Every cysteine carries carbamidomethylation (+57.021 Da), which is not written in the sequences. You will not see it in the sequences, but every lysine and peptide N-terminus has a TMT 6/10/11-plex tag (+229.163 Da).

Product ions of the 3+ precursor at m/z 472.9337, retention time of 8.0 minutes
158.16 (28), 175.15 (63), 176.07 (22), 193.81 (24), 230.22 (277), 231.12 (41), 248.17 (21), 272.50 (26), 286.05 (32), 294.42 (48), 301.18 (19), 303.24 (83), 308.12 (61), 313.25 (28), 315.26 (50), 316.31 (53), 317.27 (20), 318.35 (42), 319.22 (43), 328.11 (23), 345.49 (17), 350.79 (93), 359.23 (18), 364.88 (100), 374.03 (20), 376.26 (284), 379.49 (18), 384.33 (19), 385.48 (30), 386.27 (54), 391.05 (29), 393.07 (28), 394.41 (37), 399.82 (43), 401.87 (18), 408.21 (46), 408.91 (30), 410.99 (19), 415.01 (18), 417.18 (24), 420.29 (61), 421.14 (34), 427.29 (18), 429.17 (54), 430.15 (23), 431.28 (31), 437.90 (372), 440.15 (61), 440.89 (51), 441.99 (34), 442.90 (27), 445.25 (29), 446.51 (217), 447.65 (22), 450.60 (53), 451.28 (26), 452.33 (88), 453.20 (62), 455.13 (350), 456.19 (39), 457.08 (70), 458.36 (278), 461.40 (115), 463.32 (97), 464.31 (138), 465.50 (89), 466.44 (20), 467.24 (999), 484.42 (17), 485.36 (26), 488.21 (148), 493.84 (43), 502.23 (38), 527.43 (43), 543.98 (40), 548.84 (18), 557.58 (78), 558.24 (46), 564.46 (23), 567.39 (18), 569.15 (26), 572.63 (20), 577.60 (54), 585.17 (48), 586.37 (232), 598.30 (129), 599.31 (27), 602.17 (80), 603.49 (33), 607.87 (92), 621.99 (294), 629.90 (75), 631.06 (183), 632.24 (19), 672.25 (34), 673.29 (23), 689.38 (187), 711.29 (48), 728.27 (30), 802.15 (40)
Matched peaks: 175.15 is y(1) +R, 303.24 is y(3) +GA, 431.28 is y(4) +Q, 488.21 is y(5) +G, 689.38 is y(7) +SN, 386.27 is b(1) +R, 364.88 is b(5) 2+, 586.37 is b(10) 2+, 621.99 is b(11) 2+ +A, 598.30 is b(4)-NH3, 467.24 is precursor-H2O 3+, 599.31 is b(4)-NH3 iso1
Putative peptide: RGTALSNGQGAR
Probability correct: 99%
Also possible: none close
PTMs: only the fixed ones; Chemical formula: C54[13C]4H102N21[15N]O19; Precursor mass error: -0.2 ppm; Cleavages seen: 7 of 11; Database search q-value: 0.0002; Organism: Mus musculus; Stretches of unproven order: G2-L5, S6-N7

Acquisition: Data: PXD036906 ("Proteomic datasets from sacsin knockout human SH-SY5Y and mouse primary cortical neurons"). The sample was prepared from Mus musculus. Protease: trypsin. Fragmentation | CID. Fragment masses are of low resolution, good to about 0.5 m/z.